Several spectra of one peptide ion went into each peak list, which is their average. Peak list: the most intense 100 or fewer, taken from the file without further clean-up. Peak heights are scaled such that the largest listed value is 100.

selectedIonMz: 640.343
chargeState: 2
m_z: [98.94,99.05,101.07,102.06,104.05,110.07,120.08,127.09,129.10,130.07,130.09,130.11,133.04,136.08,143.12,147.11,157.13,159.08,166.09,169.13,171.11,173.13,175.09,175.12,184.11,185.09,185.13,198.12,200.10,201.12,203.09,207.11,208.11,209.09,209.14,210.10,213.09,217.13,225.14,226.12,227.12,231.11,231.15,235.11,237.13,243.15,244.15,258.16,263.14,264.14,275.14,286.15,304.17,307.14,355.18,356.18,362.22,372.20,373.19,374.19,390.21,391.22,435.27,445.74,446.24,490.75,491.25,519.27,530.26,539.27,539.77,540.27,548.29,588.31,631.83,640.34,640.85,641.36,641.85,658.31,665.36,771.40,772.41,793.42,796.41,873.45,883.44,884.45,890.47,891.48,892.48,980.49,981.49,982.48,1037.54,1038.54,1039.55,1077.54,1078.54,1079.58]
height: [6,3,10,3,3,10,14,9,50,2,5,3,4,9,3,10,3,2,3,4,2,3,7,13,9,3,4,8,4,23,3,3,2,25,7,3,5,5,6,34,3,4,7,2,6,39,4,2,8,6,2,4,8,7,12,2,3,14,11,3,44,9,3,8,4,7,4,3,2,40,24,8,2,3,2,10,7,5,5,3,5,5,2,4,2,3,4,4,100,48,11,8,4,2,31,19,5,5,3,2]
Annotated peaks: y7 890.47, y7 13C 891.48, b3 390.21, b2 243.15, b2-NH3 226.12, y8 1037.54, y8 13C 1038.54, b3-H2O 372.20, F immonium 120.08, y1 175.12, y7 13C2 892.48, b3-NH3 373.19, Q immonium 101.07, p++ 640.34, b3 13C 391.22, y7++ 445.74, p++ 13C 640.85, b2-H2O 225.14, p++ 13C2 641.36, y8 13C2 1039.55, y5 665.36, internal TELF 491.25, y7++ 13C 446.24, y6 793.42, b2 13C 244.15, b2-NH3 13C 227.12, y3 435.27, y8++ 519.27, a3 362.22, b3-NH3 13C 374.19, E immonium 102.06, y7-NH3 873.45, p-NH3++ 631.83
Rank 1: NKFPQTELFR [99%]
PTMs: none; Explained intensity: 52%; Cleavages seen: 6 of 9

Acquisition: This sample is of Escherichia coli origin. Method used for fragmentation: HCD.